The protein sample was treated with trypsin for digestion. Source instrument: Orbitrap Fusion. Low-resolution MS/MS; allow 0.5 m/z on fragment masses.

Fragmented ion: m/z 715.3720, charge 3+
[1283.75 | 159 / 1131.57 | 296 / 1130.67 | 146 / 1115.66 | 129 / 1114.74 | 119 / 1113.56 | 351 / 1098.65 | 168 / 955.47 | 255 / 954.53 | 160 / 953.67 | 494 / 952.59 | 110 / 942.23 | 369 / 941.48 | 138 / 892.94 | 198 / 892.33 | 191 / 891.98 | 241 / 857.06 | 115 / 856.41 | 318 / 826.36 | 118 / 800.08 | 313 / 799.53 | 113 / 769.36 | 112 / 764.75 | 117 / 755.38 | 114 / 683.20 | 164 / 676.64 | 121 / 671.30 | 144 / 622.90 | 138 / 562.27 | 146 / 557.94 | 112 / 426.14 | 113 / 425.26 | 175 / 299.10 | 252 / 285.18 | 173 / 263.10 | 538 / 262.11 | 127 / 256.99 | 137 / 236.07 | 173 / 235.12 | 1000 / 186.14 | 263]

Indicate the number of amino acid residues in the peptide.
19 amino acid residues.

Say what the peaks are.
- y2+ +DK, 262.11
- y3+ +Y, 425.26
- y5+ +FV, 671.30
- y6+ +K[+57.0215], 856.41
- y7+ +V, 955.47
- y9+ +SA, 1113.56
- y11+ +GI, 1283.75
- y14++ +AQD, 799.53
- y16++ +GQ, 891.98
- y17++ +V, 941.48
- b2+ +VY, 263.10
- b17++, 942.23
- a2+, 235.12
- y13-NH3++ or y13-H2O++, 755.38
- y9+ iso1, 1114.74

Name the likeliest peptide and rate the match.
VYVGQAQDGISAVK[+57.0215]FVYDK, good, 90%

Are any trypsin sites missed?
It has none.